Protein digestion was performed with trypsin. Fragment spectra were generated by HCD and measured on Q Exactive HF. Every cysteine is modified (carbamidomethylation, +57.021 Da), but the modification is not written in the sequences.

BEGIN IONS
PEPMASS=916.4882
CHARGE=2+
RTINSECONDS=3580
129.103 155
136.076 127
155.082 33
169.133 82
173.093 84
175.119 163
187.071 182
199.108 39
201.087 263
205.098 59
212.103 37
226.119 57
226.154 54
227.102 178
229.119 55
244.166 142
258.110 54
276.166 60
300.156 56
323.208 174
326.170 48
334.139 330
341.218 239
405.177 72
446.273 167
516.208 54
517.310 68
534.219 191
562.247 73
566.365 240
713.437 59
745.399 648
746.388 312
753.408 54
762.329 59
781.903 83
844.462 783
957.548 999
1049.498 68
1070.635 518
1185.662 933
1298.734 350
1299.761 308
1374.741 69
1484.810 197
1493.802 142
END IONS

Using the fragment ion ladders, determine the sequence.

From precursor m/z 916.4882 and charge 2+, the neutral mass comes to 1830.962 Da.

y series | from C-terminus | start H2O + H+ (19.018):
y1 175.119: +156.101 = R
y2 276.166: +101.047 = T
y4 446.273: +170.107 = a gap consistent with A + V, or G + L/I
y5 517.310: +71.037 = A
y7 745.399: +228.089 = a gap consistent with M + P, or N + N
y8 844.462: +99.063 = V
y9 957.548: +113.086 = L/I
y10 1070.635: +113.087 = L/I
y11 1185.662: +115.027 = D
y12 1298.734: +113.072 = L/I
y 1484.810: +186.076 = a gap consistent with W, or A + D, or E + G
Gap from the last y ion to MH+: 347.16 = a stretch of undetermined residues

b series from the N-terminal end, starting value H+ (1.007):
b2 201.087: +200.080 = a gap consistent with A + E
b4 405.177: +204.090 = a gap consistent with F + G
b5 534.219: +129.042 = E
b7 762.329: +228.110 = a gap consistent with D + L/I, or E + V, or M + P

The complement of y 1484.810 lies 147.08 from b 201.087: F
The complement of y 1484.810 lies 57.01 from b 405.177: G

From these steps alone: [gap 200.080]FGELDLLV[gap 228.089]A[gap 170.107]TR. L is written for L/I.

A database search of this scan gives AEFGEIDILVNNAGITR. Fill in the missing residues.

200.080 Da is AE, whose residues add up to 200.080.
228.089 Da is NN, whose residues add up to 228.086.
170.107 Da is GI, whose residues add up to 170.106.
Whole peptide: calculated 1830.948 Da, measured 1830.962.

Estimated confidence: strong, 90%
Peak identities: {"175.119": "y1+", "276.166": "y2+", "446.273": "y4+", "517.310": "y5+", "745.399": "y7+", "844.462": "y8+", "957.548": "y9+", "1070.635": "y10+", "1185.662": "y11+", "1298.734": "y12+", "1484.810": "y14+", "201.087": "b2+", "405.177": "b4+", "534.219": "b5+", "762.329": "b7+", "516.208": "b5-H2O+", "173.093": "a2+", "187.071": "int GE", "205.098": "int FG", "229.119": "int ID", "300.156": "int GEI", "334.139": "int EFG"}